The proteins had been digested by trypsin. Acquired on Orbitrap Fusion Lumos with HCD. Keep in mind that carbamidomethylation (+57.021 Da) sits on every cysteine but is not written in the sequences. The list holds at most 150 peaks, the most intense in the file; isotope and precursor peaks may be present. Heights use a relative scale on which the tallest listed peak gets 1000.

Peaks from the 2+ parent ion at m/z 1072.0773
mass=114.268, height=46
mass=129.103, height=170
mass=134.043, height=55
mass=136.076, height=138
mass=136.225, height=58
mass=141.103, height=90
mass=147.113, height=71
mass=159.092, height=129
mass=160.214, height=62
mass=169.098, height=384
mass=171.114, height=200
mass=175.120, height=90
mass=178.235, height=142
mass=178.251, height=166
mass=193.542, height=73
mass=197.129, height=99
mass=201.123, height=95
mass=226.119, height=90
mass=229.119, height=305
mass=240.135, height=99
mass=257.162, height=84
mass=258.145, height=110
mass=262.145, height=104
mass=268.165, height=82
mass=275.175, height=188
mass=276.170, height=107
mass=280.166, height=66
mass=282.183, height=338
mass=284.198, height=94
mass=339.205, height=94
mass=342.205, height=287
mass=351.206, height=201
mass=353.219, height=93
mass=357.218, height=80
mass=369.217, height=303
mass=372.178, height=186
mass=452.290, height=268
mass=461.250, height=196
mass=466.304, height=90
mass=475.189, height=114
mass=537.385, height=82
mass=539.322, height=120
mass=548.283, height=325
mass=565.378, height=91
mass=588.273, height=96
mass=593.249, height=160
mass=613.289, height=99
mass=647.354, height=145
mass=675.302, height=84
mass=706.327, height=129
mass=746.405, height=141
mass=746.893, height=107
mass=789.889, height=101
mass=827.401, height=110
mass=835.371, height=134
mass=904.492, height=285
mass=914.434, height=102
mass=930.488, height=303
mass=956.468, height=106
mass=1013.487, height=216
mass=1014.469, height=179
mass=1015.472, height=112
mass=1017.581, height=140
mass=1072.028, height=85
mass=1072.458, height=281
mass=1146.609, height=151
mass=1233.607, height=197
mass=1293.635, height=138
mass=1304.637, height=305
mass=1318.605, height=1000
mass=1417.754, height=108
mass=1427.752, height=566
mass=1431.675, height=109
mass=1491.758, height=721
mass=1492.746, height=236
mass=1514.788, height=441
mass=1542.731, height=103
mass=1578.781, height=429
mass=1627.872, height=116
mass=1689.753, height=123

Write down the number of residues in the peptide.
20 residues.

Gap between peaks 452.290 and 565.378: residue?
They sit 113.088 apart, and that matches leucine or isoleucine (L/I) (residue mass 113.084).

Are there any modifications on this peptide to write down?
Yes, the following: oxidation on M10.

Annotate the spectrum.
147.113 y1 +K
275.175 y2 +Q
461.250 y3 +W
548.283 y4 +S
647.354 y5 +V
746.405 y6 +V
904.492 y8 +GT
1017.581 y9 +L
1146.609 y10 +E
1293.635 y11 +M(ox)
1491.758 y13 +PT
1578.781 y14 +S
789.889 y14^2+
930.488 y17^2+ +PAL
171.114 b2 +VA
284.198 b3 +L
452.290 b5 +PA
565.378 b6 +L
129.103 y1-H2O
257.162 y2-H2O
258.145 y2-NH3
1427.752 y13-CH4SO
1514.788 y14-CH4SO
1627.872 y15-CH4SO
282.183 internal ALP
353.219 internal ALPA
369.217 internal PALS
475.189 internal PTM(ox)E
588.273 internal PTM(ox)EL
159.092 immonium W

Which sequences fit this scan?
VALPALSPTM(ox)ELGTVVSWQK
Match confidence: very high, 99%
Lower-ranked matches: none
Further peaks fit a co-eluting peptide: VELIEELPSDALEISEDDK (2+), giving b2 229.119, b3 342.205, y6 706.327, y7 835.371, y12 1318.605